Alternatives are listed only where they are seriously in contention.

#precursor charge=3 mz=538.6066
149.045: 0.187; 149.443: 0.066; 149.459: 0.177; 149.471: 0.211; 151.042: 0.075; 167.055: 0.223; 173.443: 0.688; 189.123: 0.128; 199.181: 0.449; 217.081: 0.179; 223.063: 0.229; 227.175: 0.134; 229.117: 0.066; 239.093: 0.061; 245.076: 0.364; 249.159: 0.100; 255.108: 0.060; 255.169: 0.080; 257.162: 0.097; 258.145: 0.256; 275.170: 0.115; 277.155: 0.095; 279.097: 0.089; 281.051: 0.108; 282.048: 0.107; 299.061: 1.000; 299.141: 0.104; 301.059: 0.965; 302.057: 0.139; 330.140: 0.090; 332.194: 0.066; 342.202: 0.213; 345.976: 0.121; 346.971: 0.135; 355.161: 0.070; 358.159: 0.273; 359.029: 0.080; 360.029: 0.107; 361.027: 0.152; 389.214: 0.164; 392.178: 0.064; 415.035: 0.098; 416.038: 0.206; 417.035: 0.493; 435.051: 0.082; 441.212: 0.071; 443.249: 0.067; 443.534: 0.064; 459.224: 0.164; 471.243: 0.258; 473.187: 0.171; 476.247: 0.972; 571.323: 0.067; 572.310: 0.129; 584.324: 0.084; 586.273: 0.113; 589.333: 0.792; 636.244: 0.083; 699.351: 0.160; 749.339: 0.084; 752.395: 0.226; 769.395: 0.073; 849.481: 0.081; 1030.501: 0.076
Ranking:
1. LIDEIDYYLSNQK | 99%
Formula: C73H112N16O25; Calculated mass: 1612.7985 Da; Precursor error: -0.3 ppm; Matched intensity: 39%; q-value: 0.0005; Species: Clostridioides difficile; Observed mass: 1612.798 Da
What each peak is:
275.170 y2
389.214 y3
476.247 y4
589.333 y5
752.395 y6
1030.501 y8
227.175 b2
342.202 b3
471.243 b4
584.324 b5
699.351 b6
257.162 y2-H2O
258.145 y2-NH3
459.224 y4-NH3
571.323 y5-H2O
572.310 y5-NH3
199.181 a2
443.249 a4
330.140 SNQ internal
358.159 IDE internal
473.187 DEID internal

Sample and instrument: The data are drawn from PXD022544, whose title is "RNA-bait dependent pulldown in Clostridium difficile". Derived from Clostridioides difficile 630. Sample details: strain: 630; material: cell lysate; extract: RNA-bait pull-down eluate (streptavidin beads). The digestion used trypsin. Precursors were fragmented using HCD; instrument: Orbitrap Fusion.